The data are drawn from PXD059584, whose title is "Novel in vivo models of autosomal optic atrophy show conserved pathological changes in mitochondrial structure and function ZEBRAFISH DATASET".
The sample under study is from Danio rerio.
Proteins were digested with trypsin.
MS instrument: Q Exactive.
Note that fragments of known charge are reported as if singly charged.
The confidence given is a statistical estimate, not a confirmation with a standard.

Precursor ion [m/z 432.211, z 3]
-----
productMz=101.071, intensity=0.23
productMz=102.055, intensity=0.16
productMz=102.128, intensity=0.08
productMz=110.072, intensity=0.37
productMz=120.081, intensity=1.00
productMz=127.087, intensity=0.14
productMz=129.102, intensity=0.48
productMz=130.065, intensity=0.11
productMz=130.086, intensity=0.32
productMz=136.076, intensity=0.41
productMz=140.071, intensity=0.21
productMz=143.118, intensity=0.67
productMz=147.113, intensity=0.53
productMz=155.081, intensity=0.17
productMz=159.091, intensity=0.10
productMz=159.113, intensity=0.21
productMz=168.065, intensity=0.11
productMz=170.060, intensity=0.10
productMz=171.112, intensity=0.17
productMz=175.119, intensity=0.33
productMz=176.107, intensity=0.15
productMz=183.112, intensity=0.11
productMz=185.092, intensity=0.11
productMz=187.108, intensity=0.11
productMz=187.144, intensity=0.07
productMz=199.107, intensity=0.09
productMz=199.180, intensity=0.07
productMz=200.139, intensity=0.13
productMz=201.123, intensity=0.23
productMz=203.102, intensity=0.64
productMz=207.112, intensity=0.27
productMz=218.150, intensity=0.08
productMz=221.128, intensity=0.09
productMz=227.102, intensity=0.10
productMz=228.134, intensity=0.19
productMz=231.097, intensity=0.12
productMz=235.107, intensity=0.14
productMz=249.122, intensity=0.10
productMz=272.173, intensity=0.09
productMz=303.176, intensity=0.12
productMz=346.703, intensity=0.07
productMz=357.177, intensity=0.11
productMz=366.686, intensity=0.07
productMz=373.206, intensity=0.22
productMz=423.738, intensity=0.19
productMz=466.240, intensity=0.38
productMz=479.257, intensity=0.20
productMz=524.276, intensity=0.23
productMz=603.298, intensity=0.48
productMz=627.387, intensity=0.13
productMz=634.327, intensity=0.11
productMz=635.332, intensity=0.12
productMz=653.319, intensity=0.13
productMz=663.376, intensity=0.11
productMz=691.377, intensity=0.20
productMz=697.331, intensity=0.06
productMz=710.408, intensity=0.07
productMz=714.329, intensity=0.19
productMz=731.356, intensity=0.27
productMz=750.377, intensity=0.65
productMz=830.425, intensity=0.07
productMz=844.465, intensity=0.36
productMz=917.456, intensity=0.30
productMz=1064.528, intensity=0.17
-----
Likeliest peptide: TEFSVQHYAGR, 0.99
PTMs: none
Calculated mass: 1293.6102 Da
Bond coverage: 8 of 10
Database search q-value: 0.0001
From protein: Myosin-11a isoform X1 (myh11a, A0A8M9QFE6)
Protein's organism: Danio rerio
Ion assignments:
120.081 imm(F)
203.102 a2
603.298 y5
136.076 imm(Y)
466.240 y4
110.072 imm(H)
175.119 y1
917.456 y8
731.356 y6
101.071 imm(Q)
714.329 y6-NH3
1064.528 y9
102.055 imm(E)
303.176 y3
231.097 b2
830.425 y7